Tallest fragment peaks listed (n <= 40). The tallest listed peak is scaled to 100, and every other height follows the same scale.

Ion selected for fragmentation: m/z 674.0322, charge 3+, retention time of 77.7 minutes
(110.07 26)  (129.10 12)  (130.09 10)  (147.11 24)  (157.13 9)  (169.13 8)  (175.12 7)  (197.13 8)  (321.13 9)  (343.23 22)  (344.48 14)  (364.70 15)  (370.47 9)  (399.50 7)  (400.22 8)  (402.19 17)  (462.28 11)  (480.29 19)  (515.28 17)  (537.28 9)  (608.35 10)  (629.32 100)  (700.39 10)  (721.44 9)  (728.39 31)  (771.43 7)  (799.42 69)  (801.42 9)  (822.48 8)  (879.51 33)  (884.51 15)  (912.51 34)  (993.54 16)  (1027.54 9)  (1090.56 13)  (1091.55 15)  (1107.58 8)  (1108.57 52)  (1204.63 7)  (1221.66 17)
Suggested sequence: RNMINVALN(deam)NGTLQHPVK, 0.90; or RNMINVALNN(deam)GTLQHPVK, 0.05
The doubt is over which residue is modified.
Modified residues: deamidation on N9; Molecular formula: C86H146N28O26S; Theoretical neutral mass: 2019.0684 Da; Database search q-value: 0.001; Source protein: Small ribosomal subunit protein uS5 (rpsE, P0A7W3); Measured neutral mass: 2019.075 Da
What each peak is under the best match:
(110.07 26)[H immonium]  (129.10 12)[y1-18]  (130.09 10)[y1-17]  (147.11 24)[y1]  (157.13 9)[n/a]  (169.13 8)[int PV-28]  (175.12 7)[n/a]  (197.13 8)[int PV]  (321.13 9)[n/a]  (343.23 22)[y3]  (344.48 14)[n/a]  (364.70 15)[b6^2]  (370.47 9)[n/a]  (399.50 7)[n/a]  (400.22 8)[b7^2]  (402.19 17)[b3]  (462.28 11)[y4-18]  (480.29 19)[y4]  (515.28 17)[b4]  (537.28 9)[n/a]  (608.35 10)[y5]  (629.32 100)[b5]  (700.39 10)[a6]  (721.44 9)[y6]  (728.39 31)[b6]  (771.43 7)[a7]  (799.42 69)[b7]  (801.42 9)[n/a]  (822.48 8)[y7]  (879.51 33)[y8]  (884.51 15)[a8]  (912.51 34)[b8]  (993.54 16)[y9]  (1027.54 9)[b9]  (1090.56 13)[y10-18]  (1091.55 15)[y10-17]  (1107.58 8)[n/a]  (1108.57 52)[y10]  (1204.63 7)[y11-17]  (1221.66 17)[y11]

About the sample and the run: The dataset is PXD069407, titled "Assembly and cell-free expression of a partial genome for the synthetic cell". Recorded for this sample: material: cell-free expression reaction (PURE system); time: 16 h at 37 °C; extract: tryptic digest. Digestion protease: trypsin. The measurements were made on Q Exactive.